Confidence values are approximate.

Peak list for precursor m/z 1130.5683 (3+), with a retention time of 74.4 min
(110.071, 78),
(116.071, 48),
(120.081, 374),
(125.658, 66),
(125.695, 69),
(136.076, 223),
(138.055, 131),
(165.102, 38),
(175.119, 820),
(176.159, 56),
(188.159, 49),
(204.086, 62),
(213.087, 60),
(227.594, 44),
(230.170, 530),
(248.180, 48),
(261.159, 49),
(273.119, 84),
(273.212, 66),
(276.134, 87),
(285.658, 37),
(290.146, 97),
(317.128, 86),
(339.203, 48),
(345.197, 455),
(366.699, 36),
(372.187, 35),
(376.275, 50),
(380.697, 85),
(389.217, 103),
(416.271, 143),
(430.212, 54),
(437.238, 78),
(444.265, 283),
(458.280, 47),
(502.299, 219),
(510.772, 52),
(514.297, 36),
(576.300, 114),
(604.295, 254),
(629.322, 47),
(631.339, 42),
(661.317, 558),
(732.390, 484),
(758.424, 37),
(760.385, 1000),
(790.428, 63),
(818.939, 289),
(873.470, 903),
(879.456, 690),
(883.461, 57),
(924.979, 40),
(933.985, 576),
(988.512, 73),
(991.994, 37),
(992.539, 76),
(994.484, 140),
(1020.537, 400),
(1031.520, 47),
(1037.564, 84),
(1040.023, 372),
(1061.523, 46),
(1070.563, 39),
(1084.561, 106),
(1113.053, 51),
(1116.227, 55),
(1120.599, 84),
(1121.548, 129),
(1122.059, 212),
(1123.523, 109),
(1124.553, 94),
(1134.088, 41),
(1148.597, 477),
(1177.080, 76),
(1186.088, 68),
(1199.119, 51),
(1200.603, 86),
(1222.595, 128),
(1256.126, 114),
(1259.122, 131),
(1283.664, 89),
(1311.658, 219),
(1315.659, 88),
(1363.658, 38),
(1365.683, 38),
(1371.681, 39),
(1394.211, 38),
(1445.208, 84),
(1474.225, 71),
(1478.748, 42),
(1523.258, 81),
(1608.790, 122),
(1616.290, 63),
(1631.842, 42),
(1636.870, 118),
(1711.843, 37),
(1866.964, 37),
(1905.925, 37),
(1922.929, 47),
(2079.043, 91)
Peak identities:
y1 +R	175.119
y2 +D	290.146
y3 +V	389.217
y4 +L	502.299
y5 +E	631.339
y6 +T	732.390
y6 2+	366.699
y7 +F	879.456
y8 +D	994.484
y9 +E	1123.523
y10 +V	1222.595
y11 2+ +K(+229.16)	790.428
y12 +G	1636.870
y12 2+	818.939
y13 2+ +E	883.461
y14 +T	1866.964
y14 2+	933.985
y16 +PD	2079.043
y16 2+	1040.023
y17 2+ +Y	1121.548
y19 2+ +FQ	1259.122
y20 2+ +L	1315.659
y24 2+	1523.258
b1 +(+229.16)-D	345.197
b2 +V	444.265
b3 +C(+57.02)	604.295
b4 +G	661.317
b5 +V	760.385
b6 +L	873.470
b7 +F	1020.537
b8 +Q	1148.597
b9 +Y	1311.658
b15 2+	1084.561
b16 2+ +V	1134.088
b18 2+ +ED	1256.126
y2-NH3	273.119
y3-NH3	372.187
y14-H2O 2+	924.979
y16-NH3 2+	1031.520
y17-NH3 2+	1113.053
y18-NH3 2+	1177.080
b20-NH3 2+	1371.681
a2	416.271
a3	576.300
a7	992.539
a8	1120.599
a9	1283.664
PD internal	213.087
LF internal	261.159
FQ internal	276.134
VC(+57.02)G internal	317.128
C(+57.02)GVL internal	430.212
immonium F	120.081
immonium Y	136.076
cleaved tag	230.170
y17 2+ isotope	1122.059
Best candidate: (+229.16)-DVC(+57.02)GVLFQYPDTEGK(+229.16)VEDFTELVDR
Estimated confidence: very high
Elemental formula: C145[13C]8H235N33[15N]2O49S | Explained intensity: 83% | Bonds covered: 23 of 24 | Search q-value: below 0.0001 | Protein match: Glycine dehydrogenase (decarboxylating), mitochondrial (Gldc, Q91W43)

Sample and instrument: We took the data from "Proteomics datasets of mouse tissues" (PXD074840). The sample was taken from Mus musculus. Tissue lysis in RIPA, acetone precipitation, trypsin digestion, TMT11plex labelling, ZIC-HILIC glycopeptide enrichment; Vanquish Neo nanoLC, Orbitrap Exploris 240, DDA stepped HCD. Sample details: strain: C57BL/6N; sex: male and female mixed in TMT set. Digestion: trypsin. Instrument: Orbitrap Exploris 240; fragmentation: HCD.